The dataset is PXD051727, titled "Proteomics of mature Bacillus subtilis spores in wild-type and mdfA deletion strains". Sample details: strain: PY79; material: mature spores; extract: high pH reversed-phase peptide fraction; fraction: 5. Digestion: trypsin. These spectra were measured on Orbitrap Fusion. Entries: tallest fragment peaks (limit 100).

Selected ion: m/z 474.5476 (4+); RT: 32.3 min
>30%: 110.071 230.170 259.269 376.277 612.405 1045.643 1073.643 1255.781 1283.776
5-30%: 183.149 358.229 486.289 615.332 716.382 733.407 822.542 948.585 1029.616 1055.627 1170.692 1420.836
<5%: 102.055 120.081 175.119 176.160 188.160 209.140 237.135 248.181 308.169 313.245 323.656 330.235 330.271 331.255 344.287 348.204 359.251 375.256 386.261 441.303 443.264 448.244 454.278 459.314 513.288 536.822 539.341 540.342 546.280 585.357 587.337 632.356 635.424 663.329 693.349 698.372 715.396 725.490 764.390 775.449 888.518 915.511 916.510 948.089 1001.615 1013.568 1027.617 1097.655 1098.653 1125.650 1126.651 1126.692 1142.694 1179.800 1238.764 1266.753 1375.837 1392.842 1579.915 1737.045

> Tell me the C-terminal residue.
Residue: lysine (K).

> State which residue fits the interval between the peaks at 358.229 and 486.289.
That is a gap of 128.060, so it matches glutamine (Q) (residue mass 128.059).

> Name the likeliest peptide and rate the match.
(+229.16)-QQETK(+229.16)PIHVK(+229.16) - very high

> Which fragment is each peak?
| m/z | ion |
|---|---|
| 102.055 | imm. E |
| 110.071 | imm. H |
| 209.140 | int. HV-CO |
| 230.170 | intact tag |
| 237.135 | int. HV |
| 330.235 | a1 |
| 348.204 | int. PIH |
| 358.229 | b1 |
| 359.251 | y1-NH3 |
| 376.277 | y1 |
| 441.303 | int. TK(+229.16)-H2O |
| 459.314 | int. TK(+229.16) |
| 486.289 | b2 |
| 587.337 | a3 |
| 612.405 | y3 |
| 615.332 | b3 |
| 698.372 | b4-H2O |
| 716.382 | b4 |
| 725.490 | y4 |
| 822.542 | y5 |
| 948.089 | parent²⁺ |
| 1045.643 | a5 |
| 1055.627 | b5-H2O |
| 1073.643 | b5 |
| 1142.694 | a6 |
| 1170.692 | b6 |
| 1179.800 | y6 |
| 1255.781 | a7 |
| 1266.753 | b7-NH3 |
| 1283.776 | b7 |
| 1392.842 | a8 |
| 1420.836 | b8 |